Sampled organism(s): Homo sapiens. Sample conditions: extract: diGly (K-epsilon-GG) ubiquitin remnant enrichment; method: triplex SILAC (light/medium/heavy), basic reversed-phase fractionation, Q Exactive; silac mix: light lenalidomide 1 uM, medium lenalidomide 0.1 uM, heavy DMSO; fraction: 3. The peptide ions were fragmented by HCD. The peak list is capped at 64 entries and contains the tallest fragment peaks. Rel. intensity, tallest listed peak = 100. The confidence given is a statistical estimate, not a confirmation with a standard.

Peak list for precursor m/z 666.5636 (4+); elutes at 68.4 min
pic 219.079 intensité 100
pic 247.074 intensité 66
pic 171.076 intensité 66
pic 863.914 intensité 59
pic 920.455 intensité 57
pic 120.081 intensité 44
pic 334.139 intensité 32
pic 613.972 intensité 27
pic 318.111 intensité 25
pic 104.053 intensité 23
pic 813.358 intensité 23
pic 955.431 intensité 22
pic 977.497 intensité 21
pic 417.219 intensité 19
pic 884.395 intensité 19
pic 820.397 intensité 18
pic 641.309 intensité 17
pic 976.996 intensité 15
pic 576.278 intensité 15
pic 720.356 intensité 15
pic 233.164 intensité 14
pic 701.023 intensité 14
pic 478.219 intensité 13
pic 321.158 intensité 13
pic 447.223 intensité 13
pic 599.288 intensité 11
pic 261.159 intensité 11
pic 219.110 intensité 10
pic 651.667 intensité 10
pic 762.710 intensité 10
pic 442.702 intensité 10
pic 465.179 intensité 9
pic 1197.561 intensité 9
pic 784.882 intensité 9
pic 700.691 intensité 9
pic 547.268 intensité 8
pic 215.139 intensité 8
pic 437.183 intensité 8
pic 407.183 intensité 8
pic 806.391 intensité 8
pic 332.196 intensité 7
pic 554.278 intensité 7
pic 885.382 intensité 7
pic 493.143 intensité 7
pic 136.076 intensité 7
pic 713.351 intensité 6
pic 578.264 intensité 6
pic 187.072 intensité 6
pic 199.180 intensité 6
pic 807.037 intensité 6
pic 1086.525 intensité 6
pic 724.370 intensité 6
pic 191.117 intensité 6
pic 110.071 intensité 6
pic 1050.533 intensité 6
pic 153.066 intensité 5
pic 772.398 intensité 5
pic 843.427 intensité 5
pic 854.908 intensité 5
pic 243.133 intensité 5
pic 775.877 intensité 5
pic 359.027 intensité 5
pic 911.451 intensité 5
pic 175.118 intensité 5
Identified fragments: immonium M at 104.053 | immonium H at 110.071 | immonium F at 120.081 | internal AF-CO at 191.117 | a2 at 219.079 | internal AF at 219.110 | b2 at 247.074 | y17+++ at 547.268 | y18+++ at 576.278 | y19+++ at 613.972 | y20+++ at 651.667 | y21+++ at 700.691 | y21+++ iso1 at 701.023 | y15++ at 720.356 | y22+++ at 724.370 | y23+++ at 762.710 | y16-H2O++ at 775.877 | y16++ at 784.882 | y24+++ at 806.391 | y17++ at 820.397 | y18-H2O++ at 854.908 | y18++ at 863.914 | y19-H2O++ at 911.451 | y19++ at 920.455 | y20++ at 976.996 | y20++ iso1 at 977.497 | y21++ at 1050.533
Leading candidate: DMMDAFILSAEKKAAGDSHGGGARLD, 0.90
PTMs: none
Chemical formula: C111H179N33O39S2
Mass error: -8.5 ppm
From protein: Cytochrome P450 1B1 (CYP1B1, Q16678)
Taxon: Homo sapiens
Measured neutral mass: 2662.225 Da
Order not fixed by the main ion series: D1-M2, K12-D26